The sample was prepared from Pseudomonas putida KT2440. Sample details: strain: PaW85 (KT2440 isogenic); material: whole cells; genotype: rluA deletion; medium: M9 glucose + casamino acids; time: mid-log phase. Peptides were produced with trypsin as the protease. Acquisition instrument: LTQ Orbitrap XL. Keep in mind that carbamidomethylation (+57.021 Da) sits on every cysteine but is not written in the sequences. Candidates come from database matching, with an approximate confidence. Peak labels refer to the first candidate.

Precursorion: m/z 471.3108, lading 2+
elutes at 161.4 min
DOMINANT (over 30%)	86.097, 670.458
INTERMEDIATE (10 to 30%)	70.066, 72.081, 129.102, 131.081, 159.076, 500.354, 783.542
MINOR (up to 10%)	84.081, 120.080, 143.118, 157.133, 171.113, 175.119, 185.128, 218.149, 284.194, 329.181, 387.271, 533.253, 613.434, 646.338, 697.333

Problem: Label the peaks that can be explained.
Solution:
86.097 → L/I immonium
670.458 → y6
500.354 → y4
131.081 → a2
159.076 → b2
72.081 → V immonium
783.542 → y7
387.271 → y3
175.119 → y1
329.181 → b4
185.128 → AL internal
613.434 → y5
157.133 → AL-CO internal
171.113 → LG internal
284.194 → LGI internal
143.118 → LG-CO internal

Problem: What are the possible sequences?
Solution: SALGIIVLR
How sure: very high, 99%
Lower-ranked matches: none

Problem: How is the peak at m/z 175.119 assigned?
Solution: The ion at m/z 175.119 is y1, corresponding to the last residue (R), charge 1+.

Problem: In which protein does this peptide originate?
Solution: phosphoenolpyruvate--protein phosphotransferase (ptsP, Q88CN5), residues 20 to 28.

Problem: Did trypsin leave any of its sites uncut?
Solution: The peptide contains none.

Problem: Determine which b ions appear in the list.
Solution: b2 and b4.